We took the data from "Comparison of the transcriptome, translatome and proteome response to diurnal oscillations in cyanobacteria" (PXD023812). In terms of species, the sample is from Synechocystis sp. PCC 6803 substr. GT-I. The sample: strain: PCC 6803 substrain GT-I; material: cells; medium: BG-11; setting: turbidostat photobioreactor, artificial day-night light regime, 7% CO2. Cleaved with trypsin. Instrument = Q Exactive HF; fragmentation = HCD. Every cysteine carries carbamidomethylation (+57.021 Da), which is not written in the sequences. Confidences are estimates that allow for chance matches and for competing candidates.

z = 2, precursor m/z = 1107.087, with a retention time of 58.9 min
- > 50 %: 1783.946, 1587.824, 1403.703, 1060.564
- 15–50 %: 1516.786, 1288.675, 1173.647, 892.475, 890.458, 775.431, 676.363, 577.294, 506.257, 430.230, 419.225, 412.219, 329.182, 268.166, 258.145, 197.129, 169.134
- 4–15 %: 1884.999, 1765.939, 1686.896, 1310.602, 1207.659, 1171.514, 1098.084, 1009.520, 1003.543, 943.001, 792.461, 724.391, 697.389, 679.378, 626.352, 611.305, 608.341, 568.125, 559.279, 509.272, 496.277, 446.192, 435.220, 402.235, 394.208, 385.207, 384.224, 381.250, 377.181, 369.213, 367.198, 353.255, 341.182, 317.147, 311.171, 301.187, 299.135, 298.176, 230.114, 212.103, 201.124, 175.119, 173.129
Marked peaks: y18 = 1783.946; y14 = 1403.703; y16 = 1587.824; y11 = 1060.564; y6 = 577.294; y15 = 1516.786; y18 2+ = 892.475; y5 = 506.257; b5-H2O = 412.219; y12 = 1173.647; int PVA = 268.166; b5 = 430.230; y9 = 890.458; b3 = 258.145; y13 = 1288.675; y7 = 676.363; y8 = 775.431; int PV-CO = 169.134; b4 = 329.182; y4 = 419.225; int PV = 197.129; int GAT = 230.114; b8-H2O = 679.378; a2 = 173.129; int PVAIDD = 611.305; int PVAID = 496.277; int PVAI = 381.250; b7-H2O = 608.341; b2 = 201.124; a5 = 402.235; y10 = 1003.543; b8 = 697.389; int GLDV = 385.207; y17 = 1686.896; y19 2+ = 943.001; b9-H2O = 792.461; int GAT-H2O = 212.103; b7 = 626.352; a4 = 301.187; int ATPV = 369.213; y6-H2O = 559.279; y19 = 1884.999; int TPV = 298.176; b4-H2O = 311.171; b6-H2O = 509.272; y18-H2O = 1765.939; precursor-H2O 2+ = 1098.084
Best hit: SLGATPVAIDDLGLDVVASGSQK, probability 0.99
Mods: none
Elemental formula: C95H161N25O35
Theoretical neutral mass: 2212.1587 Da
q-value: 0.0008
Protein: Soluble hydrogenase 42 kD subunit (sll1559, P74281)
Position in protein: 172-194
Organism: Synechocystis sp.
Measured neutral mass: 2212.159 Da
Termini: one end was not made by the enzyme